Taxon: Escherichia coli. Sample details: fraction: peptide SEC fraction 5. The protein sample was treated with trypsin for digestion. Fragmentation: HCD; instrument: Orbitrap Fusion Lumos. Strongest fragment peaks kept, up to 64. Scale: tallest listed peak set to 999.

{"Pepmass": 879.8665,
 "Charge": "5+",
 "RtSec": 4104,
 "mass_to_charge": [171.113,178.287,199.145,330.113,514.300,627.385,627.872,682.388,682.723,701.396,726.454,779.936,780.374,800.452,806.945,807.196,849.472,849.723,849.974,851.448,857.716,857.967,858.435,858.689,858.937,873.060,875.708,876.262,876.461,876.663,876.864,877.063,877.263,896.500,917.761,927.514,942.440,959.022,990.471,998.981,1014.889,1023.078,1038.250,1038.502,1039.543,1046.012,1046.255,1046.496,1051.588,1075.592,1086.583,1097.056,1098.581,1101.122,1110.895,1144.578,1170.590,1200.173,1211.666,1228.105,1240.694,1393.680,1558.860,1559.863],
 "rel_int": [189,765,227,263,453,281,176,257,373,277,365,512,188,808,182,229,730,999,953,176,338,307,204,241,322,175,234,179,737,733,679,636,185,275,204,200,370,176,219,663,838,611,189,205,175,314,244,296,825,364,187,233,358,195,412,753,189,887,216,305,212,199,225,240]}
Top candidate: EM(ox)ASQQGETMSGPLHIGLIPTVGPYLLPHIIPMLHQTFPK 50% or EMASQQGETM(ox)SGPLHIGLIPTVGPYLLPHIIPMLHQTFPK 10%
The peaks do not settle the modification site.
Precursor neutral mass: 4394.296 Da
Identified fragments (top candidate):
1098.581  y9
1211.666  y10
1558.860  y13
779.936  y13(2+)
1023.078  y17(2+)
682.388  y17(3+)
1051.588  y18(2+)
701.396  y18(3+)
1101.122  y19(2+)
1200.173  y21(2+)
800.452  y21(3+)
942.440  b18(2+)
998.981  b19(2+)
330.113  b3-H2O
990.471  b19-NH3(2+)
1038.502  b20-H2O(2+)
876.262  prec-H2O(5+)
876.461  prec-NH3(5+)
682.723  y17(3+) 13C
876.663  prec-NH3(5+) 13C
876.864  prec-NH3(5+) 13C2
877.063  prec-NH3(5+) 13C3
1559.863  y13 13C